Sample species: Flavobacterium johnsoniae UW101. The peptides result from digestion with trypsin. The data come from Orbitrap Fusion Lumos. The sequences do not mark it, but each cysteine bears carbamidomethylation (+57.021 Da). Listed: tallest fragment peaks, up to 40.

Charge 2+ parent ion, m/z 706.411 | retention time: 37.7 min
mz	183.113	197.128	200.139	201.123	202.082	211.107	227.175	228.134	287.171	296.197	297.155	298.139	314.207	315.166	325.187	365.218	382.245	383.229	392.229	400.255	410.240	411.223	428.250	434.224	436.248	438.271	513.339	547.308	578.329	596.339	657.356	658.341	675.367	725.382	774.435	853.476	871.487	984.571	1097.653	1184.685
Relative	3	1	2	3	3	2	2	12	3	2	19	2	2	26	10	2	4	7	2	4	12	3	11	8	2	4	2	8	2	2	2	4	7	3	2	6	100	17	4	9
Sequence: INSLIPVQIGTEK (confidence 99%)
Chemical formula: C63H110N16O20
Calculated mass: 1410.8082 Da
Matched intensity: 93%
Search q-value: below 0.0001
Organism: Flavobacterium johnsoniae
Precursor neutral mass: 1410.807 Da
Assignments: 434.22 y4 | 547.31 y5 | 675.37 y6 | 774.44 y7 | 871.49 y8 | 436.25 y8²⁺ | 984.57 y9 | 1097.65 y10 | 1184.69 y11 | 228.13 b2 | 315.17 b3 | 428.25 b4 | 657.36 y6-H2O | 658.34 y6-NH3 | 853.48 y8-H2O | 211.11 b2-NH3 | 297.16 b3-H2O | 298.14 b3-NH3 | 410.24 b4-H2O | 411.22 b4-NH3 | 200.14 a2 | 287.17 a3 | 400.26 a4 | 183.11 int(SL-H2O) | 197.13 int(PV) | 201.12 int(SL) | 202.08 int(NS) | 227.18 int(LI) | 296.20 int(SLI-H2O) | 314.21 int(SLI) | 325.19 int(PVQ) | 438.27 int(IPVQ) | 596.34 int(PVQIGT)